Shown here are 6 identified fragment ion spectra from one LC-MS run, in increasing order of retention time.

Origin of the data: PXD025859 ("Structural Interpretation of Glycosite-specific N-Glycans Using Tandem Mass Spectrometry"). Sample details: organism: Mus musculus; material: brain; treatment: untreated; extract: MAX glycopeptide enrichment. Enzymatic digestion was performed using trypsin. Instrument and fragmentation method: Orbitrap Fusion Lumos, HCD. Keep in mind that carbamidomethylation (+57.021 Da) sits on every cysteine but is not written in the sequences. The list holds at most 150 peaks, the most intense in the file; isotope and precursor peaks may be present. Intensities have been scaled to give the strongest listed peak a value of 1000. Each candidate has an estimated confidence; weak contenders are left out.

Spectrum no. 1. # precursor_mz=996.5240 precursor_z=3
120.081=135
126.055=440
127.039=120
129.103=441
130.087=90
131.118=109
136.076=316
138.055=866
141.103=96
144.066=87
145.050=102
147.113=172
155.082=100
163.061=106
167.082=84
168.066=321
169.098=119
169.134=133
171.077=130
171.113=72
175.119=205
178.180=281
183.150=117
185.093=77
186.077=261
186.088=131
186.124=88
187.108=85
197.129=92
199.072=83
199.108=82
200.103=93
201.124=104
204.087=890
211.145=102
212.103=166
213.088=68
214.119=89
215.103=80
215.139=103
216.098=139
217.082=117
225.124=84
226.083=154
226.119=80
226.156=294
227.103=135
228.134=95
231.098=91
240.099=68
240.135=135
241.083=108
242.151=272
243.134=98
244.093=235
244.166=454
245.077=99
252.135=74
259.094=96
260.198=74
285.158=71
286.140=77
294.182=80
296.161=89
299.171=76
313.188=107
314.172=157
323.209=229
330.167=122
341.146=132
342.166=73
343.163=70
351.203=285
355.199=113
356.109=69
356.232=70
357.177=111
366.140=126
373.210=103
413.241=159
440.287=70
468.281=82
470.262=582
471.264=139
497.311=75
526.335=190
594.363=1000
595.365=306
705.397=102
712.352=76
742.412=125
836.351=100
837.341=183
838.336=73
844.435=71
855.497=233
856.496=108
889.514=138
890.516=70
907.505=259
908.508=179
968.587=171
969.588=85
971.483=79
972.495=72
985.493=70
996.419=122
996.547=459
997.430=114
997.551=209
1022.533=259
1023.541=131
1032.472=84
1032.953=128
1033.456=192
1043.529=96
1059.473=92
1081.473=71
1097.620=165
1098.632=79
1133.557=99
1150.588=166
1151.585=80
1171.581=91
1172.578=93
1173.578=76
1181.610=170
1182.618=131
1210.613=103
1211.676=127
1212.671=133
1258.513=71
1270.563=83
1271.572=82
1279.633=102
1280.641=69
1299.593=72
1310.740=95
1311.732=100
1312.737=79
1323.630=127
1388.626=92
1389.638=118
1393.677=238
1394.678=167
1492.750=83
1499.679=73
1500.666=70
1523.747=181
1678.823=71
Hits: {"KQVAVSELLENVGQVNEQDGGAQPGPVPK": "99%"}
Explained intensity: 37% | Species: Mus musculus | Precursor neutral mass: 2986.550 Da
Peak labels:
ion	m/z
b2-H2O^2	120.081
y1-H2O	129.103
y1-NH3	130.087
y1	147.113
int GGA	186.088
y2-H2O	226.156
b2-NH3	240.135
y2	244.166
int PGP	252.135
int VGQ	285.158
int PVP	294.182
int QVA	299.171
int SEL	330.167
int ENV	343.163
int PGPV	351.203
b3	356.232
int LEN	357.177
y4	440.287
int LLEN	470.262
int LLEN 13C	471.264
y5	497.311
b5	526.335
y6	594.363
y6 13C	595.365
y7-NH3	705.397
b7	742.412
b8	855.497
b8 13C	856.496
y10	907.505
y10 13C	908.508
b9	968.587
b9 13C	969.588
y11	1022.533
y11 13C	1023.541
b10	1097.620
b10 13C	1098.632
y12	1150.588
y12 13C	1151.585
b11	1211.676
b11 13C	1212.671
y13	1279.633
y13 13C	1280.641
b12	1310.740
y14	1393.677
y14 13C	1394.678
y15	1492.750

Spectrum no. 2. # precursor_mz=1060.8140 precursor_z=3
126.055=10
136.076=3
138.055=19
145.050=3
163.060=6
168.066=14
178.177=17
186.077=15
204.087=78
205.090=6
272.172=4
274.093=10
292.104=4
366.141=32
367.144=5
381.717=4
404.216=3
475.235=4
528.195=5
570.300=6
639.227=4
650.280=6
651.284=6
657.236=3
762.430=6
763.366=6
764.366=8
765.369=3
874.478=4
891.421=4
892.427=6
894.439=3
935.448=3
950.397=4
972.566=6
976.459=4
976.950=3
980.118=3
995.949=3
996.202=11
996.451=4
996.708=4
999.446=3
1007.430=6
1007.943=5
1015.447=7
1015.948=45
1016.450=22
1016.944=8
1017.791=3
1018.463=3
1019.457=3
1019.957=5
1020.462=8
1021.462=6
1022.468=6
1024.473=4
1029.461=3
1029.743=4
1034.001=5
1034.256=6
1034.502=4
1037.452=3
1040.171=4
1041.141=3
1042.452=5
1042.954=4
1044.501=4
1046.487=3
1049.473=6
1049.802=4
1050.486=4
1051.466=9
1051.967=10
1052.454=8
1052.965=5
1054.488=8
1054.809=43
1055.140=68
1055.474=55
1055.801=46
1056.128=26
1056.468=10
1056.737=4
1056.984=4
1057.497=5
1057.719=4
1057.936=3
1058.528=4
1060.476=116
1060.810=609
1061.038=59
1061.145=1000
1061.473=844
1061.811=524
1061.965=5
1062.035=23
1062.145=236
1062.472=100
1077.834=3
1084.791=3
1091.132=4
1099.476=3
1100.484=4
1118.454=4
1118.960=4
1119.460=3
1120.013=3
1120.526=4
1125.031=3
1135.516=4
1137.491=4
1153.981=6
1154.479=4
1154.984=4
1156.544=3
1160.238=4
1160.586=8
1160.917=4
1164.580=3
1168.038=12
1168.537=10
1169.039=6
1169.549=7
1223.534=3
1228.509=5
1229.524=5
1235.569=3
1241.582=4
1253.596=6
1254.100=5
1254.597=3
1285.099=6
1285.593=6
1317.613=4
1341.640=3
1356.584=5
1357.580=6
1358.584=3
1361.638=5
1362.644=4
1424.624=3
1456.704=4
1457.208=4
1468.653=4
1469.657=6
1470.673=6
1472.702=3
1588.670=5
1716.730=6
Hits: {"ENSESEGISCHYWSLFDGHAGSGAAVVASR": "90%"}
Explained intensity: 71% | Species: Mus musculus | Precursor neutral mass: 3179.420 Da
Peak labels:
ion	m/z
Imm-Y	136.076
y13^2	570.300
y10	874.478
y18^2	894.439
y29^3	1017.791
y20^2	1044.501
prec-H2O^3	1054.809
prec-H2O^3 13C	1055.140
prec-H2O^3 13C2	1055.474
prec-H2O^3 13C3	1055.801
prec^3	1060.810
prec^3 13C	1061.145
prec^3 13C2	1061.473
prec^3 13C3	1061.811
b19^2	1118.454
b19^2 13C	1118.960
b19^2 13C2	1119.460
b20^2	1153.981
b20^2 13C	1154.479
b20^2 13C2	1154.984
y22^2	1168.038
y22^2 13C	1168.537
y22^2 13C2	1169.039
y22^2 13C3	1169.549
y25^2	1317.613
b27^2	1424.624

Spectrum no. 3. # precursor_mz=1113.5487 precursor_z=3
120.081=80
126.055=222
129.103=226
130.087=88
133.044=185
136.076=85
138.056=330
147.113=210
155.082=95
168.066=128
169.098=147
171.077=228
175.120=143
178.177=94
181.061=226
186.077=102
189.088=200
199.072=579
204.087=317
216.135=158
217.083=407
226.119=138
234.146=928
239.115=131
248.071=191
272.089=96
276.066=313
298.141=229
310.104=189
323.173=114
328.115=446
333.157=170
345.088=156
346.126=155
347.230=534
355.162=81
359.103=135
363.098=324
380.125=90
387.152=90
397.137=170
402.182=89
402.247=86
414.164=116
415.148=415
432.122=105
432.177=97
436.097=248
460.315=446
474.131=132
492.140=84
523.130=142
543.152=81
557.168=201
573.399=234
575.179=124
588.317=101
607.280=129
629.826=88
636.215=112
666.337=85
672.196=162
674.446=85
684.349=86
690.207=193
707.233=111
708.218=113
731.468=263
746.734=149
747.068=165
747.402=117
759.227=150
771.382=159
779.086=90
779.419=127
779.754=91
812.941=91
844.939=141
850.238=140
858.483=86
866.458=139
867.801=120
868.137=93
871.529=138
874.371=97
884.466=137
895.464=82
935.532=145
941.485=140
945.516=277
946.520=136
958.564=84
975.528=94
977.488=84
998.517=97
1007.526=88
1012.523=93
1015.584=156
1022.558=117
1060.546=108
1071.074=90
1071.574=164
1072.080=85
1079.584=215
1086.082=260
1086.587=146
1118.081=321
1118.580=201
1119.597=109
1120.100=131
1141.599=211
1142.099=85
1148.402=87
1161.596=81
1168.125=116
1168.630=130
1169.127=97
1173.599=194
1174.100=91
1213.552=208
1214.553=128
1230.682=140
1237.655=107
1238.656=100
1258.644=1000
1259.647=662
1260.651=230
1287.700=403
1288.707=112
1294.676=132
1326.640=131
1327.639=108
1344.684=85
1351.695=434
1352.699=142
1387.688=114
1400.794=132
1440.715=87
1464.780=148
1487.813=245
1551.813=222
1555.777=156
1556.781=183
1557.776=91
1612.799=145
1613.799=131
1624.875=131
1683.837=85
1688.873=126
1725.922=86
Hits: {"LPHNATTGYEELLSEAGPAEPTDSSGALQGGLR": "90%"}
Explained intensity: 18% | Species: Mus musculus | Precursor neutral mass: 3337.624 Da
Peak labels:
ion	m/z
Imm-Y	136.076
y1	175.120
y4	402.247
b11^2	607.280
y13^2	629.826
y9	858.483
y10	945.516
y10 13C	946.520
y11	1060.546
y12	1161.596
b11	1213.552
b11 13C	1214.553
y13	1258.644
y13 13C	1259.647
y13 13C2	1260.651
b12	1326.640
b12 13C	1327.639
y14	1387.688
y15-H2O	1440.715
y16	1555.777
y16 13C	1556.781
y16 13C2	1557.776
y17	1612.799
y17 13C	1613.799
y18	1683.837

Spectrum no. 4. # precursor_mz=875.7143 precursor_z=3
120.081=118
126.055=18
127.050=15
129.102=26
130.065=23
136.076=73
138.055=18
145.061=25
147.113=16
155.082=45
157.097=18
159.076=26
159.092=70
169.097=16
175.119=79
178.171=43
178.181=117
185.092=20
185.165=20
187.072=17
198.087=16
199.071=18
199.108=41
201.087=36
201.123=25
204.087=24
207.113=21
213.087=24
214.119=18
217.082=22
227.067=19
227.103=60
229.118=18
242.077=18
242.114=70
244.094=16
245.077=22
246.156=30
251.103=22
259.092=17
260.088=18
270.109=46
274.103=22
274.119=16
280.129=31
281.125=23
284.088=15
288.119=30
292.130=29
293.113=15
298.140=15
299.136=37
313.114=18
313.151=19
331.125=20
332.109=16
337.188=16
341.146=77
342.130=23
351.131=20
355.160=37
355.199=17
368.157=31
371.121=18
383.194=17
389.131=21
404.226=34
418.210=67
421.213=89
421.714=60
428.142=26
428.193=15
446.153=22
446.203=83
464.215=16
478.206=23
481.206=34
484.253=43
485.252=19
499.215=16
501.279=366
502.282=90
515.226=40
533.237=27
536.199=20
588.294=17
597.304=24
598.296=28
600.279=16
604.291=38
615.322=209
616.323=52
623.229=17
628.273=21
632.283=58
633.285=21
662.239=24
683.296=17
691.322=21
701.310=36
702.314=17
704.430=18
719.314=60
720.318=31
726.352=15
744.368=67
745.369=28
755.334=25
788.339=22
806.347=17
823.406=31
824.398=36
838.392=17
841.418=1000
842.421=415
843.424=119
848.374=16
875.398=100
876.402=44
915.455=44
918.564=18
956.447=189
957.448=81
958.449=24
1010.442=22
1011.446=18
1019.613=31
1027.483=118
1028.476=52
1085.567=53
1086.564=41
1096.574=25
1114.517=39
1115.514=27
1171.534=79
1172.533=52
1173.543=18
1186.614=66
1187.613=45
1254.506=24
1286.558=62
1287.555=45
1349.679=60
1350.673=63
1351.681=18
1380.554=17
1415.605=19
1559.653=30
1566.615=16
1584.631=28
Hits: {"(+42.01)-ASPGSGFWSFGSEDGSADPENPGTAR": "99%"}
Explained intensity: 68% | Species: Mus musculus | Precursor neutral mass: 2624.121 Da
Peak labels:
ion	m/z
Imm-F	120.081
int GS-H2O	127.050
int GS	145.061
int PG	155.082
int SP-CO	157.097
int SA	159.076
Imm-W	159.092
y1	175.119
int SP	185.092
int AD	187.072
int SE-H2O	199.071
int PE-CO	199.108
b2	201.087
int DP	213.087
int SE	217.082
int ED-H2O	227.067
int PE	227.103
int DGS-H2O	242.077
int SPG	242.114
int EN	244.094
int ED	245.077
y2	246.156
int DGS	260.088
int GSE	274.103
int WS	274.119
b3-H2O	280.129
int SGF	292.130
b3	298.140
int PGSG	299.136
int DGSA	331.125
int SED	332.109
int PEN	341.146
int DPE	342.130
b4	355.160
int GSED	389.131
y4	404.226
y8^2	421.213
y8^2 13C	421.714
int PGSGF	446.203
int SGFW	478.206
b6-H2O	481.206
y5-NH3	484.253
y5-NH3 13C	485.252
b6	499.215
y5	501.279
y5 13C	502.282
y6-NH3	598.296
y6	615.322
y6 13C	616.323
b7-H2O	628.273
int PGSGFW	632.283
int PGSGFW 13C	633.285
y7-H2O	726.352
y7	744.368
y7 13C	745.369
y8-H2O	823.406
y8-NH3	824.398
y8	841.418
y8 13C	842.421
y8 13C2	843.424
y9	956.447
y9 13C	957.448
y9 13C2	958.449
y10	1027.483
y11	1114.517
y11 13C	1115.514
y12	1171.534
y12 13C	1172.533
y12 13C2	1173.543
y13	1286.558
y13 13C	1287.555
y14	1415.605
y16	1559.653

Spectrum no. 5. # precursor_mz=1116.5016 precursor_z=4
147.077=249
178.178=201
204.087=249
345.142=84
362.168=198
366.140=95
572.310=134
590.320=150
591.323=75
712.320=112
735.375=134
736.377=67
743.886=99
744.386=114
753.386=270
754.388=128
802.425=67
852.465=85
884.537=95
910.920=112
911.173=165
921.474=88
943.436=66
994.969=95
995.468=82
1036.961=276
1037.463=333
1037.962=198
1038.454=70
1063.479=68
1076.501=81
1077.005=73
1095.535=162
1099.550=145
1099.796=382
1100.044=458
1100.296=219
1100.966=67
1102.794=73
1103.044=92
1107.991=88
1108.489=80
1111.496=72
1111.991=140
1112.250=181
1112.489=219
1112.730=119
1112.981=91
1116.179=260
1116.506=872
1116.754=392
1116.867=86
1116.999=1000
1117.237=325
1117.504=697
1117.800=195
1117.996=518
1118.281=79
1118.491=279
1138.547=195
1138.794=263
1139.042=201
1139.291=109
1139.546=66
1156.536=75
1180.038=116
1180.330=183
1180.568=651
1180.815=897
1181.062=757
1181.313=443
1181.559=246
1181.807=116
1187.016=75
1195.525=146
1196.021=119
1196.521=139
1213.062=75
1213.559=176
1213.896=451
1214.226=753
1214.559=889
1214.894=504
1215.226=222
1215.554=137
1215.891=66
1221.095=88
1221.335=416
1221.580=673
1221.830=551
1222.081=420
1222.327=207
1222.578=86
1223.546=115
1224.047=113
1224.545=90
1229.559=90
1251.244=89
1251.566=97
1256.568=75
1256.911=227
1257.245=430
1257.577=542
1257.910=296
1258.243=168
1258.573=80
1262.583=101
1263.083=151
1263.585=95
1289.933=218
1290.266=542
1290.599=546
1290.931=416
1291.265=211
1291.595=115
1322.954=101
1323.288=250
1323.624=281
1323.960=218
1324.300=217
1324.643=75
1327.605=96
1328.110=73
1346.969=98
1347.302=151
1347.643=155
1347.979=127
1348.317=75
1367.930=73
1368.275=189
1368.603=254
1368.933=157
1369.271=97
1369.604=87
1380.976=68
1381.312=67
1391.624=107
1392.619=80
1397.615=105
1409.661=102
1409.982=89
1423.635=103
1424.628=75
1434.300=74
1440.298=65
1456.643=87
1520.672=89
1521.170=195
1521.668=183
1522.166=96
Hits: {"SFRPLLGLPDADDDAFEEYSADVEEEEPEADHPQMGVSQQ": "90%"}
Explained intensity: 11% | Precursor neutral mass: 4461.977 Da
Peak labels:
ion	m/z
y1	147.077
y3-NH3	345.142
y3	362.168
y13^2	712.320
b8	884.537
b18^2	994.969
b18^2 13C	995.468
b19^2	1076.501
b19^2 13C	1077.005
b20-NH3^2	1111.496
prec-H2O^4	1111.991
prec-H2O^4 13C	1112.250
b23^2	1262.583
b23^2 13C	1263.083
b23^2 13C2	1263.585
b37^3	1367.930
b37^3 13C	1368.275
b37^3 13C2	1368.603
b37^3 13C3	1368.933
b25^2	1391.624
y13	1423.635
y13 13C	1424.628
b27^2	1520.672
b27^2 13C	1521.170
b27^2 13C2	1521.668
b27^2 13C3	1522.166

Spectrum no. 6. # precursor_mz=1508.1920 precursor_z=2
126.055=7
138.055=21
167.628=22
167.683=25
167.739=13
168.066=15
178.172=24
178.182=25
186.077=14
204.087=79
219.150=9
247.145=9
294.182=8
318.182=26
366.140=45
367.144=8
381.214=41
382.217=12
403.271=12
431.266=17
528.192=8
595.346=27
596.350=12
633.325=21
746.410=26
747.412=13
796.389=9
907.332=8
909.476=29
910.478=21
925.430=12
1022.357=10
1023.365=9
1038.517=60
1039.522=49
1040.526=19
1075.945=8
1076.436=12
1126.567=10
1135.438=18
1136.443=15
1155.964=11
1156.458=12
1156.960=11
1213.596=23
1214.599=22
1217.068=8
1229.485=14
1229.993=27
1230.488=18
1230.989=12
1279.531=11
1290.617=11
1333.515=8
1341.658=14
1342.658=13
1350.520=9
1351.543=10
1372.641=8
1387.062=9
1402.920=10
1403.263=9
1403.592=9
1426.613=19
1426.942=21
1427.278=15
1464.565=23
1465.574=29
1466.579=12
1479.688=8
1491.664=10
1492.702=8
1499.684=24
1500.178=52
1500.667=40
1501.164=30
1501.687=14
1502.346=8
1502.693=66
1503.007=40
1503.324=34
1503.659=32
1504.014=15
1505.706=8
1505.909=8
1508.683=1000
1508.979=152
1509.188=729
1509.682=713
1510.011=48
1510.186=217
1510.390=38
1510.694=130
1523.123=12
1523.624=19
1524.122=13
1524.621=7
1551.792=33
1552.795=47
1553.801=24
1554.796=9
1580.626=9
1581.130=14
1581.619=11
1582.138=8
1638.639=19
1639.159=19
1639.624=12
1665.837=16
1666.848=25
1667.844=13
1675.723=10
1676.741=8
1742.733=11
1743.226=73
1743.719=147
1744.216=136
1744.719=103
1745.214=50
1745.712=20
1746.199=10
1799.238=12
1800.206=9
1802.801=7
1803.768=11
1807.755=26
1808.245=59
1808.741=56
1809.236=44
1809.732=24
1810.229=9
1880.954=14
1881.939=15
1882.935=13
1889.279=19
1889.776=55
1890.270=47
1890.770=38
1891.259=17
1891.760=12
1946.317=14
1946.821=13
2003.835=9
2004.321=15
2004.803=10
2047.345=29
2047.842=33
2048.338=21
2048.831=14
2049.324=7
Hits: {"GSEYFCYDLSQNPIQSSSDEITLSFK": "99%"}
Explained intensity: 9% | Precursor neutral mass: 3014.369 Da
Peak labels:
ion	m/z
y2	294.182
y3	381.214
y3 13C	382.217
y5	595.346
y5 13C	596.350
b7	907.332
b8	1022.357
b8 13C	1023.365
y10	1126.567
b9	1135.438
b9 13C	1136.443
y11	1213.596
y11 13C	1214.599
b11-NH3	1333.515
y12	1341.658
y12 13C	1342.658
b11	1350.520
b12	1464.565
b12 13C	1465.574
b12 13C2	1466.579
y25^2	1479.688
prec-NH3^2	1499.684
prec-NH3^2 13C	1500.178
y14	1551.792
y14 13C	1552.795
y14 13C2	1553.801
y14 13C3	1554.796
y15	1665.837
y15 13C	1666.848
y15 13C2	1667.844
Another precursor seems to contribute: FVAISDLYEPIDDGSESQVFCSCSYDATTHFETTCNDIK, 3+, precursor 1507.99. Ions: b2 247.145, b3 318.182, b4 431.266, b6 633.325, b7 746.410, b8 909.476, b9 1038.517